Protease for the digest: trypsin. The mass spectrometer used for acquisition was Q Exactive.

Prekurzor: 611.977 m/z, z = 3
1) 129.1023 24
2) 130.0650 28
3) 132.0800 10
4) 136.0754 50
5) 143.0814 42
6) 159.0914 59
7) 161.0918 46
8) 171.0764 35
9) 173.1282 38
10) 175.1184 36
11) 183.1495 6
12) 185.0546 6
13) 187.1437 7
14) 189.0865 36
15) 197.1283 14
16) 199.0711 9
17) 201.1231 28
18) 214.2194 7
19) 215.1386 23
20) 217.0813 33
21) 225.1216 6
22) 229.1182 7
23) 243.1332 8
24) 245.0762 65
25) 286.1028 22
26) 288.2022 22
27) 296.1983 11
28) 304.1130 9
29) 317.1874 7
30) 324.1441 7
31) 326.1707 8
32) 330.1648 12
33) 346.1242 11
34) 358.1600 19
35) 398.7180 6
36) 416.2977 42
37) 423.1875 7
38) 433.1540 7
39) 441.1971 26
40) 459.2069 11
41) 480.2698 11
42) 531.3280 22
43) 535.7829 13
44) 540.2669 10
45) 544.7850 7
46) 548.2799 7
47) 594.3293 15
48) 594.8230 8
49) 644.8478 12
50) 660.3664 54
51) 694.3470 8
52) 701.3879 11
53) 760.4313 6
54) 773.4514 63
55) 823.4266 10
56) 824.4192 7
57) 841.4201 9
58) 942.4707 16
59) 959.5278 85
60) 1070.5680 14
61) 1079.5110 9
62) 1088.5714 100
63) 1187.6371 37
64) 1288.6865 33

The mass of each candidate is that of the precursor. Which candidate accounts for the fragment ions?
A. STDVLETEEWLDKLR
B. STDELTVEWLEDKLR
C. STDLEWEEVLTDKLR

B, STDELTVEWLEDKLR.

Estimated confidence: confident, 99%
Peak assignments:
  175.1184 y(1)
  288.2022 y(2)
  416.2977 y(3)
  531.3280 y(4)
  660.3664 y(5)
  773.4514 y(6)
  959.5278 y(7)
  480.2698 y(7)++
  1088.5714 y(8)
  544.7850 y(8)++
  1187.6371 y(9)
  594.3293 y(9)++
  1288.6865 y(10)
  644.8478 y(10)++
  701.3879 y(11)++
  823.4266 y(13)++
  189.0865 b(2)
  304.1130 b(3)
  433.1540 b(4)
  1070.5680 y(8)-H2O
  535.7829 y(8)-H2O++
  171.0764 b(2)-H2O
  286.1028 b(3)-H2O
  161.0918 a(2)
  173.1282 int. TV-CO
  187.1437 int. LT-CO
  197.1283 int. LT-H2O
  199.0711 int. TD-H2O
  201.1231 int. TV
  215.1386 int. LT
  217.0813 int. TD
  225.1216 int. EL-H2O
  229.1182 int. VE
  243.1332 int. EL
  245.0762 int. DE
  330.1648 int. TVE
  346.1242 int. TDE
  358.1600 int. DEL
  459.2069 int. TDEL
  159.0914 immonium W